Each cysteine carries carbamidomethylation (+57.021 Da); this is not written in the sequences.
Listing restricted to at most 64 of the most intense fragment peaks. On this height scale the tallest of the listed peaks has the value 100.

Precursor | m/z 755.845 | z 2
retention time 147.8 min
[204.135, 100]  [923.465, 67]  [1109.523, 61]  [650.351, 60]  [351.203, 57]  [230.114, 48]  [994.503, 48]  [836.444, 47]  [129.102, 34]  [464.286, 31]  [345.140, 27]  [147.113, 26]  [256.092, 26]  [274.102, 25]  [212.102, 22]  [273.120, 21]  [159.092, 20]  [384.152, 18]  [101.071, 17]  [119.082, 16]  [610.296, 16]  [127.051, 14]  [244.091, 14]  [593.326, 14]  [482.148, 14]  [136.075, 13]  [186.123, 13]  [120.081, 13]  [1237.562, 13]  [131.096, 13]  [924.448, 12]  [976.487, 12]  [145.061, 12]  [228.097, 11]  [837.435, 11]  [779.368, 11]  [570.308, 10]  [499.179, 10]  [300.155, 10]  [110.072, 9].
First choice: GDTQDASWGELFGK
Posterior probability: 0.99
Modifications: none | Chemical formula: C66H95N17O24 | Monoisotopic mass: 1509.6736 Da | Matched intensity: 85% | Backbone bonds with an ion: 11 of 13 | Protein: Major facilitator superfamily (MFS) profile domain-containing protein (LOC112277325, A9SWL4) | Organism: Physcomitrium patens
Peak annotations: y1 = 147.113 | y2 = 204.135 | y3 = 351.203 | y4 = 464.286 | y5 = 593.326 | y6 = 650.351 | y7 = 836.444 | y8 = 923.465 | y9 = 994.503 | y10 = 1109.523 | y11 = 1237.562 | b3 = 274.102 | y1-H2O = 129.102 | y2-H2O = 186.123 | y9-H2O = 976.487 | y11-H2O^2+ = 610.296 | b3-H2O = 256.092 | b4-H2O = 384.152 | b5-H2O = 499.179 | a2 = 145.061 | int. TQ-H2O = 212.102 | int. TQ = 230.114 | int. QD = 244.091 | int. GEL = 300.155 | int. DTQ = 345.140 | imm. Q = 101.071 | imm. F = 120.081 | imm. W = 159.092

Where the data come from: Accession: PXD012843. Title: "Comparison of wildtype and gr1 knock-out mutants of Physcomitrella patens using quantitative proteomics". Taxon: Physcomitrium patens. The sample: material: protonema; treatment: low light; mixed genotypes: wild type background (plastid roGFP2 sensor line) and gr1 knockout. Cleaved with trypsin. Acquisition details: instrument Q Exactive, fragmentation HCD.